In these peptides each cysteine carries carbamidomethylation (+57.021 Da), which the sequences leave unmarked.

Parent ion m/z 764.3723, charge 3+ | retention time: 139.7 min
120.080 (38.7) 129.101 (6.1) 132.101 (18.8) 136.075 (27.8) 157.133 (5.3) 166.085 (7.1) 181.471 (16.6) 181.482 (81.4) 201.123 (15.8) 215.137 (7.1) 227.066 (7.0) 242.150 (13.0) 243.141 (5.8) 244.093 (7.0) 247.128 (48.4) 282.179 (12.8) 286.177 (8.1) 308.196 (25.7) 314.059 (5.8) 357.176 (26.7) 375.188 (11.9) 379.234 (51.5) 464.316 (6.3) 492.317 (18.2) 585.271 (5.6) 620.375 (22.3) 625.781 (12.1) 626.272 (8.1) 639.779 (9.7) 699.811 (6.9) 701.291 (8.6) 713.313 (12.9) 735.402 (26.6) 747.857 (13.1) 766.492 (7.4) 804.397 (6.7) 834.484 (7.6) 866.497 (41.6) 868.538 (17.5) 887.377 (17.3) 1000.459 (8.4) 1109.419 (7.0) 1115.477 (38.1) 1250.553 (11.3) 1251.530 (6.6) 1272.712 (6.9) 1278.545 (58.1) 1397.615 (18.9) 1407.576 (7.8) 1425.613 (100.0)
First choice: FSEAEHWLDYFPPLAIQDL
Confidence: secure
Theoretical neutral mass: 2290.0946 Da
Precursor mass error: +0.2 ppm
Cleavages seen: 9 of 18
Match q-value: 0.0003
Protein: Leucine--tRNA ligase, cytoplasmic (LARS1, Q9P2J5)
Protein positions: 174-192
Peptide ends: one end was not made by the enzyme
Residues whose order the peaks leave open: F1-H6, P12-I16
Labelled peaks: 1425.613 is b11 | 1278.545 is b10 | 379.234 is int. PPLA | 247.128 is y2 | 866.497 is y8 | 120.080 is F immonium | 1115.477 is b9 | 136.075 is Y immonium | 357.176 is y3-H2O | 308.196 is int. PPL | 620.375 is int. PPLAIQ | 1397.615 is a11 | 132.101 is y1 | 492.317 is int. PPLAI | 887.377 is b7 | 242.150 is int. IQ | 713.313 is b11++ | 375.188 is y3 | 1250.553 is a10 | 639.779 is b10++ | 701.291 is b6 | 1000.459 is b8 | 1407.576 is b11-H2O | 244.093 is int. QD

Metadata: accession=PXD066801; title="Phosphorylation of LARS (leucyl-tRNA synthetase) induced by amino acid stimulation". Origin (species): Homo sapiens. Recorded for this sample: strain: HEK293T; material: cells; genotype: overexpression of FLAG-tagged LARS; extract: anti-FLAG affinity purification, in-gel digest of LARS band. Proteolysis was carried out with trypsin. The instrument in this experiment was Orbitrap Eclipse.